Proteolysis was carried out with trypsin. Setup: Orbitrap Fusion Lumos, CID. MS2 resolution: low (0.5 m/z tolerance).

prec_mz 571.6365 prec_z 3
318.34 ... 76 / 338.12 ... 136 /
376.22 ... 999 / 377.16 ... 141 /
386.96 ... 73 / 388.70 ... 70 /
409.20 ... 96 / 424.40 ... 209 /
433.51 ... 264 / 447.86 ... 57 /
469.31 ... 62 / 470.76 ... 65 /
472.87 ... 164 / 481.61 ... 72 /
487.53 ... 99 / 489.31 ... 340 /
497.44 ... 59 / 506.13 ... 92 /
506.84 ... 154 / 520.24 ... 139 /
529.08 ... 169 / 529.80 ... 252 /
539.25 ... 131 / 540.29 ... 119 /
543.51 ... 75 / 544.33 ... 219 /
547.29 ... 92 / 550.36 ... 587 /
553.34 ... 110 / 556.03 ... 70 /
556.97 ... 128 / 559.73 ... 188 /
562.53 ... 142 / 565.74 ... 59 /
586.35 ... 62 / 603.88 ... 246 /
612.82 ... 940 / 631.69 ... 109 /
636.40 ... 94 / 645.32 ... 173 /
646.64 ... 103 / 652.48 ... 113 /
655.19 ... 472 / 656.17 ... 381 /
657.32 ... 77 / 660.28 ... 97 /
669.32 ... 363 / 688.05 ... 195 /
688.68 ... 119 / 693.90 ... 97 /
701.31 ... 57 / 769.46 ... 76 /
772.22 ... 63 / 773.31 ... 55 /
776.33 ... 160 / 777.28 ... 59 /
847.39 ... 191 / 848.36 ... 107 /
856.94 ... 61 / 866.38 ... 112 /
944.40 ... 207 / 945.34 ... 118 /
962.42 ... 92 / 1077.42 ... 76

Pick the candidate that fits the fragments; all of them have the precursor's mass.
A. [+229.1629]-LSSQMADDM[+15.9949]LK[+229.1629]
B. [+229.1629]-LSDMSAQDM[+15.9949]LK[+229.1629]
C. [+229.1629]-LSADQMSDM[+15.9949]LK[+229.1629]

[+229.1629]-LSSQMADDM[+15.9949]LK[+229.1629], candidate A. Matched b and y ions stand at 12 for A, 6 for B and 6 for C.

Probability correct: 0.99
Assignments:
376.22: y1
377.16: y1 isotope
388.70: b5++
424.40: b6++
469.31: y6++
472.87: b7-H2O++
481.61: b7++
489.31: y2
539.25: b8++
565.74: p-H2O+++
603.88: b9-H2O++
612.82: b9++
636.40: y3
645.32: b4
660.28: b10-H2O++
669.32: b10++
776.33: b5
777.28: b5 isotope
847.39: b6
848.36: b6 isotope
866.38: y5
944.40: b7-H2O
945.34: b7-H2O isotope
962.42: b7
1077.42: b8